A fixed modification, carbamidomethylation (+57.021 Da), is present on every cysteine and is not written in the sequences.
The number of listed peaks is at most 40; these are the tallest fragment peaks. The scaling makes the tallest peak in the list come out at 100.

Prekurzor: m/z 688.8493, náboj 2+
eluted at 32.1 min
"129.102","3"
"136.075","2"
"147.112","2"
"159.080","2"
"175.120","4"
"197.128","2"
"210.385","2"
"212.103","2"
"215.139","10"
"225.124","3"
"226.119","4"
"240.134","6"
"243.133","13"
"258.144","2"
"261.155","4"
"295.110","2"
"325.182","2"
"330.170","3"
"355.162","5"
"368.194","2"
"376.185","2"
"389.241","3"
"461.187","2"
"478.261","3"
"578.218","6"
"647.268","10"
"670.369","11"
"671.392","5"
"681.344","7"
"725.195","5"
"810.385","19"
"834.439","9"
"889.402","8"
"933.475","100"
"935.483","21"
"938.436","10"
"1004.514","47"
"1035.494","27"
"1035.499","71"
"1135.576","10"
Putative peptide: ELVPQEYELEK (99%)
PTMs: none
Mass error: -2.2 ppm
Bond coverage: 7 of 10
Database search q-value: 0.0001
From protein: Cytochrome c synthesis 5 protein (CCS5, D3K371)
Organism: Chlamydomonas reinhardtii
Precursor neutral mass: 1375.684 Da
Fragment assignments: 129.102 [y1-H2O], 136.075 [immonium Y], 147.112 [y1], 215.139 [a2], 225.124 [b2-H2O], 243.133 [b2], 258.144 [y2-H2O], 355.162 [int(PQE)], 389.241 [y3], 647.268 [int(PQEYE)], 681.344 [y5], 810.385 [y6], 938.436 [y7], 1035.499 [y8]

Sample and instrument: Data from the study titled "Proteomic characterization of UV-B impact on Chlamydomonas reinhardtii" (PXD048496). The biological source of the sample is Chlamydomonas reinhardtii. Sample conditions: material: cells, membrane-enriched pellet; treatment: control (UV-B blocked); time: 16 h; medium: High Salt Medium. enzyme=trypsin. For these measurements the instrument was Q Exactive HF.